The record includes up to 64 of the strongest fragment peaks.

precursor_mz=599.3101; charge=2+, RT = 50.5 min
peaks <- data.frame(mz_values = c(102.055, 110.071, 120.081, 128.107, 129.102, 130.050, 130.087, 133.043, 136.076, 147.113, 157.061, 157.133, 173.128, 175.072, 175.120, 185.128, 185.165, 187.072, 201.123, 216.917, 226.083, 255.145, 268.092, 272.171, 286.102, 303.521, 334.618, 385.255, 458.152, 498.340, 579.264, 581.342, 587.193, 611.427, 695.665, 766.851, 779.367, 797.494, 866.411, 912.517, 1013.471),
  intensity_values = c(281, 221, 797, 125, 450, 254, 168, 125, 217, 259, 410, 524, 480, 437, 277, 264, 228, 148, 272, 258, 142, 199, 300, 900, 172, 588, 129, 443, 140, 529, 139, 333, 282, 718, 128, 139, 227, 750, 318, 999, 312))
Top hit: [Acetyl]-DQDGEILLPR
Confidence: fairly high
Modified residues: acetylation on the N-terminus | Chemical formula: C51H84N14O19 | Calculated mass: 1196.6037 Da | Precursor mass error: +1.6 ppm | Intensity explained: 45% | From protein: Dickkopf-related protein 3 (DKK3, Q9UBP4) | Location: 293-302 | Species: Homo sapiens
Peak labels: 102.055: immonium E; 130.050: a1; 175.120: y1; 187.072: internal GE; 255.145: y2-NH3; 268.092: b2-H2O; 272.171: y2; 286.102: b2; 385.255: y3; 458.152: b4; 498.340: y4; 587.193: b5; 611.427: y5; 797.494: y7; 912.517: y8

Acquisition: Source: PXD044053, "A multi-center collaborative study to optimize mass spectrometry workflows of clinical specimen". The analysed material came from Homo sapiens. The protein sample was treated with trypsin for digestion. Fragmentation was carried out by HCD.